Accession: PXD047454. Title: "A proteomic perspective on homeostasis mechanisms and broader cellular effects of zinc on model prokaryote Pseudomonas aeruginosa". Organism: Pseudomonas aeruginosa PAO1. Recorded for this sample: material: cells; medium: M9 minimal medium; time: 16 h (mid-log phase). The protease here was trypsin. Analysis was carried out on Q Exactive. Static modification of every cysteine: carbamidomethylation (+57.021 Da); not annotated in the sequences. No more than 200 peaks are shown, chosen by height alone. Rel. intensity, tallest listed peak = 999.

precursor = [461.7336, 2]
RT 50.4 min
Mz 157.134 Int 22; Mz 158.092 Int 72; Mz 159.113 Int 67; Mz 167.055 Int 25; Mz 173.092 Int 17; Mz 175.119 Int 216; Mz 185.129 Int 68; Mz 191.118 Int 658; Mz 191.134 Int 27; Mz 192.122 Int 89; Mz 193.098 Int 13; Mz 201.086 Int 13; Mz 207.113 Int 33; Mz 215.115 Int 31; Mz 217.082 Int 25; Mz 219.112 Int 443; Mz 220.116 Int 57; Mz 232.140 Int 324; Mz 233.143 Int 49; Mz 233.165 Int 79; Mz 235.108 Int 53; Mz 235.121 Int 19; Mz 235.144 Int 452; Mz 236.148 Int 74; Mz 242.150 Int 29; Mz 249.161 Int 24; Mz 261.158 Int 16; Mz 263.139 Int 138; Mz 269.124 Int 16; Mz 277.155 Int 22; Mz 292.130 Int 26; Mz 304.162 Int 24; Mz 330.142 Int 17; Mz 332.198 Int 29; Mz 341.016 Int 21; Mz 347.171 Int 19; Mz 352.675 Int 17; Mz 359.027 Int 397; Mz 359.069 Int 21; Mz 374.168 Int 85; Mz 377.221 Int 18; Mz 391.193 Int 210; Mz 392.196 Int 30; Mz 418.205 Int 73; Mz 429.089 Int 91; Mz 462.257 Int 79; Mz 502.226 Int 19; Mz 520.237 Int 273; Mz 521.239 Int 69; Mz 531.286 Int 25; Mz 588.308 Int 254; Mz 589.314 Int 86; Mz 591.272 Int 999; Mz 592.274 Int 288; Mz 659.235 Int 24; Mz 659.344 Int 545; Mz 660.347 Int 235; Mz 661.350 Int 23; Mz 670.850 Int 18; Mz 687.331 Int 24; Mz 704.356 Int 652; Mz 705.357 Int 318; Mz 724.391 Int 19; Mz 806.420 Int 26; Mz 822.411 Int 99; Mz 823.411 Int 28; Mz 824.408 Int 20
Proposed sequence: AFIAESER
ID confidence: high
Modified residues: none | Molecular formula: C40H63N11O14 | Error: -3.2 ppm | Explained intensity: 57%
Assigned peaks:
157.134	IA-CO internal
158.092	y1-NH3
173.092	AE-CO internal
175.119	y1
185.129	IA internal
191.118	a2
192.122	a2 13C
201.086	AE internal
217.082	ES internal
219.112	b2
220.116	b2 13C
233.165	FI-CO internal
261.158	FI internal
304.162	y2
332.198	b3
374.168	y3-NH3
391.193	y3
392.196	y3 13C
502.226	y4-H2O
520.237	y4
521.239	y4 13C
591.272	y5
592.274	y5 13C
687.331	y6-NH3
704.356	y6
705.357	y6 13C
Likely co-fragmented peptide: VYAGLADGR (2+), giving y2 232.140, b2 263.139, y4 418.205, y5 531.286, y6 588.308, y7 659.344, y8 822.411